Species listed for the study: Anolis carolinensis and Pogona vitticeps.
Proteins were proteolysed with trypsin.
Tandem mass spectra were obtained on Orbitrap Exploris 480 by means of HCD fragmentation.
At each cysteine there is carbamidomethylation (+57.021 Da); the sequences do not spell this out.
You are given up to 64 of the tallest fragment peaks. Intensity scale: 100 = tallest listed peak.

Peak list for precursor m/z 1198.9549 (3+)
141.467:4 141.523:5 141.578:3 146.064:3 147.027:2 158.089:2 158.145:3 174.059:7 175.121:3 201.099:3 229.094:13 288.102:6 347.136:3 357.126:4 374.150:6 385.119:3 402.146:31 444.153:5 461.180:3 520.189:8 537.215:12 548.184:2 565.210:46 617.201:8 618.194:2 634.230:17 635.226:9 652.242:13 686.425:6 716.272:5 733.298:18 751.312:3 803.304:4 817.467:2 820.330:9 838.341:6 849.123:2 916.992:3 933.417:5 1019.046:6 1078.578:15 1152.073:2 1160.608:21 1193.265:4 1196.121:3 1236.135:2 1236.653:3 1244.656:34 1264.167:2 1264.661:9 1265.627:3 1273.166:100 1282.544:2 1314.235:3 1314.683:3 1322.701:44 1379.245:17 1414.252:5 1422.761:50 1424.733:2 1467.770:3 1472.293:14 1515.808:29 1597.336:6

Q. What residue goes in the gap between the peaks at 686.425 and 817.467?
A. The peaks are 131.042 apart, matching methionine (M) with residue mass 131.040.

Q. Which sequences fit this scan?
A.
1. [+42.0106]-MNNYSVSLVGPAPWGFRLQGGKDFNMPLTISR, probability 90%

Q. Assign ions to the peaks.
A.
- a1, 146.064
- b1, 174.059
- y1, 175.121
- internal NN-CO, 201.099
- internal NN, 229.094
- b2, 288.102
- a3, 374.150
- b3-NH3, 385.119
- b3, 402.146
- a4, 537.215
- b4-NH3, 548.184
- b4, 565.210
- b5-H2O, 634.230
- b5, 652.242
- y6, 686.425
- b6-H2O, 733.298
- b6, 751.312
- y7, 817.467
- b7-H2O, 820.330
- b7, 838.341
- y16^2, 916.992
- b8-H2O, 933.417
- y18^2, 1019.046
- y9, 1078.578
- y20^2, 1160.608
- p-NH3^3, 1193.265
- y21^2, 1196.121
- y22-NH3^2, 1236.135
- y22^2, 1244.656
- y23-H2O^2, 1264.167
- y23-NH3^2, 1264.661
- y23^2, 1273.166
- y24^2, 1322.701
- y25^2, 1379.245
- y26-NH3^2, 1414.252
- y26^2, 1422.761
- y27^2, 1472.293
- y28^2, 1515.808
- y29^2, 1597.336

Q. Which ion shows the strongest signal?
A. The annotation at m/z 1273.166 is y23^2, which stands for the last 23 residues (GPAPWGFRLQGGKDFNMPLTISR), charge 2+.

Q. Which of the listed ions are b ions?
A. b1, b2, b3, b4, b5, b6 and b7.

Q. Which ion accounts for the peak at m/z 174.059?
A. Assignment for m/z 174.059: b1, i.e. the first residue (M), charge 1+.